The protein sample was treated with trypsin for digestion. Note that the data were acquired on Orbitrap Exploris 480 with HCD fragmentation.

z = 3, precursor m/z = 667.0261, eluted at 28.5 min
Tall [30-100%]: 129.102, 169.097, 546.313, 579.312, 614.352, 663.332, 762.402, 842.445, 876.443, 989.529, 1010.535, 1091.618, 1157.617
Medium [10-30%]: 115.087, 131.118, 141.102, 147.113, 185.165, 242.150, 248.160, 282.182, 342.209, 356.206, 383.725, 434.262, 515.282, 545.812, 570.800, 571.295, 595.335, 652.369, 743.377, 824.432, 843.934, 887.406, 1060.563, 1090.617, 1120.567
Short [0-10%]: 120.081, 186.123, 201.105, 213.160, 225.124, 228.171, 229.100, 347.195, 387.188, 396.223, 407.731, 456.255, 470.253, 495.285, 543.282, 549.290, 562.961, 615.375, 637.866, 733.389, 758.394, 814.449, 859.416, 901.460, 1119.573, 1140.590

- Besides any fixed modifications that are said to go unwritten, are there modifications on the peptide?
  Yes, this peptide has deamidation on N3.

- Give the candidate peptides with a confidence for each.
  * VKN[Deamidated]GTLPMPAINVNDSVTK (high, 90%)

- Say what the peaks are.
  147.113: y1+, 248.160: y2+, 434.262: y4+, 549.290: y5+, 663.332: y6+, 762.402: y7+, 876.443: y8+, 989.529: y9+, 1060.563: y10+, 1157.617: y11+, 579.312: y11++, 228.171: b2+, 614.352: b6+, 356.206: b7++, 842.445: b8+, 470.253: b9++, 1010.535: b10+, 129.102: y1-H2O+, 859.416: y8-NH3+, 1140.590: y11-NH3+, 570.800: y11-NH3++, 824.432: b8-H2O+, 814.449: a8+, 141.102: internal-PA-CO, 169.097: internal-PA, 201.105: internal-PM-CO, 229.100: internal-PM, 282.182: internal-PAI, 387.188: internal-N[Deamidated]GTL, 396.223: internal-PAIN

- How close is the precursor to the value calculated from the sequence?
  With a calculated m/z of 667.0225, the error comes to +5.4 ppm.

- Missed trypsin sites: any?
  1 skipped, after K2.

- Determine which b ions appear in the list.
  b2, b6, b7, b8, b9 and b10.

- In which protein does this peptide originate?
  Adenosylhomocysteinase (ahcY, F0RE81, Cellulophaga lytica), residues 174 to 192.